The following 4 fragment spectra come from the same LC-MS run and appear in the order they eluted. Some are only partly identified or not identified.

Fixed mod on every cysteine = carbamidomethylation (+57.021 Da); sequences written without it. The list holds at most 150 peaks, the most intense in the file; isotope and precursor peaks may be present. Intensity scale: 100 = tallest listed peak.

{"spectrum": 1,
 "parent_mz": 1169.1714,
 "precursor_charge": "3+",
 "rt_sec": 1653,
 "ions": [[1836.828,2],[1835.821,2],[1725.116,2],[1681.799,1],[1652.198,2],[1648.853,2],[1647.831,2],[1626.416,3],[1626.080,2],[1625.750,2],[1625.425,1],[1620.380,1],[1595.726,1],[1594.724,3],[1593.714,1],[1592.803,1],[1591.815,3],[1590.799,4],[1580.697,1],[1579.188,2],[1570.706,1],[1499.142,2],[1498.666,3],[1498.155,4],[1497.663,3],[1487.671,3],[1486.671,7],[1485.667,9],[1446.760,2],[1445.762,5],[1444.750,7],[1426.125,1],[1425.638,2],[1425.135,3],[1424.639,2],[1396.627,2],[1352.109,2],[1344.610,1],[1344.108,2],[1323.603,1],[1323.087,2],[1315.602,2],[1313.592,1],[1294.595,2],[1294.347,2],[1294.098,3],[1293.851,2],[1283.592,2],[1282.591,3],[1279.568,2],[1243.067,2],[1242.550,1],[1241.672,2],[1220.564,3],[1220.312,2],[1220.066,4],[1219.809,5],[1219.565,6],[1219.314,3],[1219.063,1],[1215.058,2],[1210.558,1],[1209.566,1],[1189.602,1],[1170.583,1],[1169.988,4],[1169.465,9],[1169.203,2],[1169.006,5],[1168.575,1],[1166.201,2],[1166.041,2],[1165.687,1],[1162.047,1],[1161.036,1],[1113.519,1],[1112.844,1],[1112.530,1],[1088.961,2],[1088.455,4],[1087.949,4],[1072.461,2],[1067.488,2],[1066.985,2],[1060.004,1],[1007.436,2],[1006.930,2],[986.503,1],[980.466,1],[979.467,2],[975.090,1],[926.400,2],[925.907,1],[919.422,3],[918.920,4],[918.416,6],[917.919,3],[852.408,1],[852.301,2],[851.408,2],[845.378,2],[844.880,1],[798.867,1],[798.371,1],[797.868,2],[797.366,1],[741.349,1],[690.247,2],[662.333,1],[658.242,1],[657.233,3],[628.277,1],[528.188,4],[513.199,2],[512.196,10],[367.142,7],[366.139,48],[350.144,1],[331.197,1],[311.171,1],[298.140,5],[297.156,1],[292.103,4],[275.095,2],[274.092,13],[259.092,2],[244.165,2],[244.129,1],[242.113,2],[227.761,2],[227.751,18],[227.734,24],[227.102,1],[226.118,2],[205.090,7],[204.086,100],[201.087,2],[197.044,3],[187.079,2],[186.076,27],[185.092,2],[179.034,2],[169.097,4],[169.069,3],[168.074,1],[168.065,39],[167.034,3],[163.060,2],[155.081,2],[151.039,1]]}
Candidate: unassigned

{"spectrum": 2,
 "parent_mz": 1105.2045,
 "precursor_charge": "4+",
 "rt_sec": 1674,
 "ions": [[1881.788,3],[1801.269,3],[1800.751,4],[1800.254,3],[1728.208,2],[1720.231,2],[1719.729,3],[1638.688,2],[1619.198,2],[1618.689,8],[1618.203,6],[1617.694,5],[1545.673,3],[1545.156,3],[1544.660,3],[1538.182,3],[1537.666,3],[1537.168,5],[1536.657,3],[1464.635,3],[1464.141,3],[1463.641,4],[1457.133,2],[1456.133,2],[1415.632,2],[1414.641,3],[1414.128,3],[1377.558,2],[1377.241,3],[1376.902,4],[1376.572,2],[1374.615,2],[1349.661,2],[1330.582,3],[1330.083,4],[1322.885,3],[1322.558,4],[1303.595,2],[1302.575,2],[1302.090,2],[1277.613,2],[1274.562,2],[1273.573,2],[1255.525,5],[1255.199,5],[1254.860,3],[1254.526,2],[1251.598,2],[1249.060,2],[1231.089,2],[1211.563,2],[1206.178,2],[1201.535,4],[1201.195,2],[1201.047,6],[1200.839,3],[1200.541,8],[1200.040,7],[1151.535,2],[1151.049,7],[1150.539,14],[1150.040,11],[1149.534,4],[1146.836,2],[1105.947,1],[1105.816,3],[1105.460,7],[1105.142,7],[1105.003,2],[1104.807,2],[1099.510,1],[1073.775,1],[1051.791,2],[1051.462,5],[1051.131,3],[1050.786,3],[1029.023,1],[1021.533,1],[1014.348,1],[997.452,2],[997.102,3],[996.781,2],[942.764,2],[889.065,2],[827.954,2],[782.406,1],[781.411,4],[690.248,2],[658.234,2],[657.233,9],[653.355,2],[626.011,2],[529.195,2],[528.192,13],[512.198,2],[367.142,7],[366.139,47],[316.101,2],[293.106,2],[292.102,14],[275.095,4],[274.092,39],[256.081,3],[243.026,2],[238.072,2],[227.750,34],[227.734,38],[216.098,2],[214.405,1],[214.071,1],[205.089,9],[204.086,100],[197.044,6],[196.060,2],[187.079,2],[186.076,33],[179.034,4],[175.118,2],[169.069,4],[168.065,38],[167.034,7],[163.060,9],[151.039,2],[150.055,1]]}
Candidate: SQTN(HexNAc4Hex6Fuc1NeuAc1)LTNCPFHDQPHLMR (0.90)
Calculated monoisotopic mass: 4416.7878 Da; Explained intensity: 52%; Order not shown by the fragments: S1-Q2, T3-C8, P9-D12, P14-M17
Fragment matches: 168.065: oxonium HexNAc-2H2O, 169.069: oxonium HexNAc-2H2O M+1, 175.118: y1, 186.076: oxonium HexNAc-H2O, 187.079: oxonium HexNAc-H2O M+1, 204.086: oxonium HexNAc, 205.089: oxonium HexNAc M+1, 216.098: b2, 274.092: oxonium NeuAc-H2O, 275.095: oxonium NeuAc-H2O M+1, 292.102: oxonium NeuAc, 293.106: oxonium NeuAc M+1, 366.139: oxonium HexHexNAc, 367.142: oxonium HexHexNAc M+1, 512.198: oxonium HexHexNAcFuc, 528.192: oxonium Hex2HexNAc, 529.195: oxonium Hex2HexNAc M+1, 653.355: y5, 657.233: oxonium HexHexNAcNeuAc, 658.234: oxonium HexHexNAcNeuAc M+1, 781.411: y6, 1200.040: Y1^2, 1200.541: Y1^2 M+1, 1201.047: Y1^2 M+2, 1277.613: y10, 1374.615: Y2+Fuc^2, 1463.641: Y4^2, 1464.141: Y4^2 M+1, 1464.635: Y4^2 M+2, 1544.660: Y5^2, 1545.156: Y5^2 M+1

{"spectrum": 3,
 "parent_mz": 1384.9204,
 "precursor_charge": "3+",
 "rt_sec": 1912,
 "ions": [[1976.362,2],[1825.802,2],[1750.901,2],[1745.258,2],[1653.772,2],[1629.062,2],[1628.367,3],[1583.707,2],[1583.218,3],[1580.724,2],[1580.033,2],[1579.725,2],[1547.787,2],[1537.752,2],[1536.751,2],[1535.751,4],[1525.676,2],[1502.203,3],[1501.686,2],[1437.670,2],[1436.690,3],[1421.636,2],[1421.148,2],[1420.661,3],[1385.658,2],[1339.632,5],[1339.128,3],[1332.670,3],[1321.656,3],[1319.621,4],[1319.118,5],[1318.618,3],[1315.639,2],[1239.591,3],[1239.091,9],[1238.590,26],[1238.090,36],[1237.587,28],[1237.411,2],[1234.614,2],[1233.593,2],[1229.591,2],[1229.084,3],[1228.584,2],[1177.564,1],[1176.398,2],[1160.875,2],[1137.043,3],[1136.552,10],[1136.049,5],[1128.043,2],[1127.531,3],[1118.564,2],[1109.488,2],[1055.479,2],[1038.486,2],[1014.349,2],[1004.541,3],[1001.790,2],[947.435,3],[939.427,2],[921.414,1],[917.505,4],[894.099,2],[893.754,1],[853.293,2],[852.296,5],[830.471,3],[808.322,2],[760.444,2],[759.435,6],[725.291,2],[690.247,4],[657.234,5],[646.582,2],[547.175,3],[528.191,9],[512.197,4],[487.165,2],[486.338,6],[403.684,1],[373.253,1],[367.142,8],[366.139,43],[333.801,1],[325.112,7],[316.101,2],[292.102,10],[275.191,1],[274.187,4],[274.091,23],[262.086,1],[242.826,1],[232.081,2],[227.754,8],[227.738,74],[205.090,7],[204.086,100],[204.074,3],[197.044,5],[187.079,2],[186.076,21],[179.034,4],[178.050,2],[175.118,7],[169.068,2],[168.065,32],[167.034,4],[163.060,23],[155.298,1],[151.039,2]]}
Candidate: YTCTAQTIVDNSSASADLVVR with an N-glycan of about 1882 Da, composition not settled (0.90)
Fragment matches: 168.065: oxonium HexNAc-2H2O, 169.068: oxonium HexNAc-2H2O M+1, 175.118: y1, 186.076: oxonium HexNAc-H2O, 187.079: oxonium HexNAc-H2O M+1, 204.086: oxonium HexNAc, 205.090: oxonium HexNAc M+1, 262.086: internal TC, 274.091: oxonium NeuAc-H2O, 274.187: y2, 275.191: y2 M+1, 292.102: oxonium NeuAc, 366.139: oxonium HexHexNAc, 367.142: oxonium HexHexNAc M+1, 373.253: y3, 486.338: y4, 512.197: oxonium HexHexNAcFuc, 528.191: oxonium Hex2HexNAc, 657.234: oxonium HexHexNAcNeuAc, 725.291: b6, 759.435: y7, 760.444: y7 M+1, 808.322: b7-H2O, 830.471: y8, 917.505: y9, 921.414: b8-H2O, 939.427: b8, 1004.541: y10, 1038.486: b9, 1118.564: y11, 1136.049: Y0^2, 1136.552: Y0^2 M+1, 1233.593: y12, 1237.587: Y1^2, 1238.090: Y1^2 M+1, 1238.590: Y1^2 M+2, 1239.091: Y1^2 M+3, 1315.639: y13-NH3, 1332.670: y13, 1339.128: Y2^2, 1339.632: Y2^2 M+1

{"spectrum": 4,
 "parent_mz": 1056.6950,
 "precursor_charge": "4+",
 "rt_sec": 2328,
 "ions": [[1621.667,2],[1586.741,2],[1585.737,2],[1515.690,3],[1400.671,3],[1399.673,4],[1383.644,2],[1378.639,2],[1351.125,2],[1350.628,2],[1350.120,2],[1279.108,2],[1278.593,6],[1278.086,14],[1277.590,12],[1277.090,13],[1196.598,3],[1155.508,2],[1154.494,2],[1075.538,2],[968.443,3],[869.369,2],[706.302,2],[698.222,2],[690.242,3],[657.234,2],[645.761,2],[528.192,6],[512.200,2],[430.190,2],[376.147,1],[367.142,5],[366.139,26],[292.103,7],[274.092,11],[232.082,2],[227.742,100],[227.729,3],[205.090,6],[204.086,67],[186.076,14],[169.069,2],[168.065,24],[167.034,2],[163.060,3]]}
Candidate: TEAGAFEYVADPTFENFTGGVK plus an N-glycan near 1874 Da; its composition is open (0.90)
Fragment matches: 168.065: oxonium HexNAc-2H2O, 169.069: oxonium HexNAc-2H2O M+1, 186.076: oxonium HexNAc-H2O, 204.086: oxonium HexNAc, 205.090: oxonium HexNAc M+1, 366.139: oxonium HexHexNAc, 367.142: oxonium HexHexNAc M+1, 430.190: b5, 512.200: oxonium HexHexNAcFuc, 528.192: oxonium Hex2HexNAc, 706.302: b7, 869.369: b8, 968.443: b9, 1154.494: b11, 1196.598: y11, 1277.090: Y1^2, 1277.590: Y1^2 M+1, 1278.086: Y1^2 M+2, 1278.593: Y1^2 M+3, 1350.120: Y1+Fuc^2, 1350.628: Y1+Fuc^2 M+1, 1351.125: Y1+Fuc^2 M+2, 1378.639: Y2^2

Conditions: The digest was prepared with trypsin. Fragmentation | HCD.